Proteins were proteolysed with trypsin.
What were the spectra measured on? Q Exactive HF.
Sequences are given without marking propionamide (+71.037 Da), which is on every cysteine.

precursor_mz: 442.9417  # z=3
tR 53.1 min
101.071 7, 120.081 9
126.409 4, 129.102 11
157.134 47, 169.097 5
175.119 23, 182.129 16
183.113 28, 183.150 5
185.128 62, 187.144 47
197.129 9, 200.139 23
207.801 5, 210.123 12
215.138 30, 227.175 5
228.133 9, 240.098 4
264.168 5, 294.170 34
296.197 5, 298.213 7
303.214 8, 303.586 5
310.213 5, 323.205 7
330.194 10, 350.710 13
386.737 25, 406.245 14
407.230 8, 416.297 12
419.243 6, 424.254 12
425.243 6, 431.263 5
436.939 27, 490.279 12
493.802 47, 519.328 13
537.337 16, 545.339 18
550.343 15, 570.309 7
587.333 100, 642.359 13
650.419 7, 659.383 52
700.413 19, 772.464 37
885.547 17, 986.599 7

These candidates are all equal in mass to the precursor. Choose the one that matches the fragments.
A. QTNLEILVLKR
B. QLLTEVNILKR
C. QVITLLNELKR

Selected: C, QVITLLNELKR.

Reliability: 99%
Assignments: y_1 175.119 | y_2 303.214 | y_3 416.297 | y_4 545.339 | y_5 659.383 | y_5(2+) 330.194 | y_6 772.464 | y_6(2+) 386.737 | y_7 885.547 | y_8 986.599 | y_8(2+) 493.802 | y_9(2+) 550.343 | b_2 228.133 | y_4-H2O(2+) 264.168 | y_5-NH3 642.359 | b_2-H2O 210.123 | b_3-H2O 323.205 | b_4-H2O 424.254 | b_4-NH3 425.243 | b_5-H2O 537.337 | b_6-H2O 650.419 | a_1 101.071 | a_2 200.139 | p-H2O(3+) 436.939 | internal-IT-CO 187.144 | internal-IT-H2O 197.129 | internal-IT 215.138 | internal-LL 227.175